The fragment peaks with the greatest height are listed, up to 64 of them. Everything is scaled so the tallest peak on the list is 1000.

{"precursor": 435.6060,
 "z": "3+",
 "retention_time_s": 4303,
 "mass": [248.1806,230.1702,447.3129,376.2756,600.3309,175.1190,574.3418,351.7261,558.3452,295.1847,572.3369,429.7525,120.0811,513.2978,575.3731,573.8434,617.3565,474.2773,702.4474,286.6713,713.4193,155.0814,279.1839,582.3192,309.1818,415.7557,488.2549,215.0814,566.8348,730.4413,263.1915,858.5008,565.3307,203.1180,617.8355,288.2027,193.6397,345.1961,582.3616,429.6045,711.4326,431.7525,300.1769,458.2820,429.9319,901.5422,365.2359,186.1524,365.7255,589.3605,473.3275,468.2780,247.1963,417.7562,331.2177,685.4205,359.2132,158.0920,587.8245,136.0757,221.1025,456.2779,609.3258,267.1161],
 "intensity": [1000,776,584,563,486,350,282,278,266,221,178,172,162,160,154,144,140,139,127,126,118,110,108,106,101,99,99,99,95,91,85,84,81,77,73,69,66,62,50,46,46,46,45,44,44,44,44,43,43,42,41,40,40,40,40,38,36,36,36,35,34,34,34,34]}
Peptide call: [TMT6plex]-RSGSIQAK[TMT6plex] (high)
Elemental formula: C50[13C]8H103N15[15N]2O16 | Calculated mass: 1303.7978 Da | Precursor mass error: -1.2 ppm | Intensity explained: 46% | Bonds covered: 5 of 7 | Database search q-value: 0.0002 | Species: Homo sapiens | Precursor neutral mass: 1303.796 Da | Residues whose order the peaks leave open: S2-S4
Fragment assignments: 230.1702 [intact tag] | 447.3129 [y2] | 376.2756 [y1] | 600.3309 [b4-17] | 558.3452 [y3-17] | 429.7525 [b6(2+)] | 513.2978 [b3-17] | 575.3731 [y3] | 617.3565 [b4] | 702.4474 [a5] | 713.4193 [b5-17] | 309.1818 [b4(2+)] | 730.4413 [b5] | 858.5008 [b6] | 193.6397 [b1(2+)] | 429.6045 [precursor-18(3+)] | 300.1769 [b4-18(2+)] | 429.9319 [precursor-17(3+)] | 365.7255 [b5(2+)] | 589.3605 [a4] | 456.2779 [b2-17]

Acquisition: Species sampled: Homo sapiens. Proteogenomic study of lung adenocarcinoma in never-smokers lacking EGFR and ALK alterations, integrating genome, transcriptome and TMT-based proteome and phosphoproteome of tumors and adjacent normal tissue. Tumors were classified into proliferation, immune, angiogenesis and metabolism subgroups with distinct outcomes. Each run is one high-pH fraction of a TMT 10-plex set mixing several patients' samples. The sample: material: lung tissue; clinical group: never-smoker lung adenocarcinoma without EGFR or ALK alteration; extract: tryptic peptides, high-pH reversed-phase fraction, global proteome; fraction: 1. Protease for the digest: trypsin. For these measurements the instrument was Q Exactive and fragmentation was done by HCD.